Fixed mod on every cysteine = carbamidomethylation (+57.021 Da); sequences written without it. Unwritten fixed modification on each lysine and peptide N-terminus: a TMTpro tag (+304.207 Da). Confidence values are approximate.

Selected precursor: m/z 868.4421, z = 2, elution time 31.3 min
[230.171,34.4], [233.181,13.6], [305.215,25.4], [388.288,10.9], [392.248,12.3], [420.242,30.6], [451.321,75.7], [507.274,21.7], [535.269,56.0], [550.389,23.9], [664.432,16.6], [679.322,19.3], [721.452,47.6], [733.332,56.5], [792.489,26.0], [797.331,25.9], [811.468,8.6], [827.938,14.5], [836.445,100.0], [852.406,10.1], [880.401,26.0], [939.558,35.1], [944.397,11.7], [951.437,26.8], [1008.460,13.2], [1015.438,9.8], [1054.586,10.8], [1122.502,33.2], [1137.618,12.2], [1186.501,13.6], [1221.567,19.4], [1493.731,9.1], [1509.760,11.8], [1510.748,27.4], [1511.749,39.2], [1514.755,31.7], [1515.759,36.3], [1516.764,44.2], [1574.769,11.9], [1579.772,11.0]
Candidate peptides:
1. DDM(+15.99)DFAGNVK, confident, 99%
Cleavages seen: 9 of 9
Taxon: Homo sapiens
Precursor neutral mass: 1734.870 Da
Residues the ladder does not order: none
Assignments: 305.215 (tag ion), 392.248 (a1), 420.242 (b1), 451.321 (y1), 507.274 (a2), 535.269 (b2), 550.389 (y2), 664.432 (y3), 721.452 (y4), 733.332 (b4-CH4SO), 792.489 (y5), 797.331 (b4), 836.445 (p-CH4SO++), 880.401 (b5-CH4SO), 939.558 (y6), 944.397 (b5), 951.437 (b6-CH4SO), 1008.460 (b7-CH4SO), 1015.438 (b6), 1054.586 (y7), 1122.502 (b8-CH4SO), 1137.618 (y8-CH4SO), 1186.501 (b8), 1221.567 (b9-CH4SO)

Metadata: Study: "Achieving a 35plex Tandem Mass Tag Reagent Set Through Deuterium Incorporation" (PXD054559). Organism(s): Homo sapiens. Recorded for this sample: material: cells. Proteins were subjected to digestion with trypsin. Precursors were fragmented using HCD.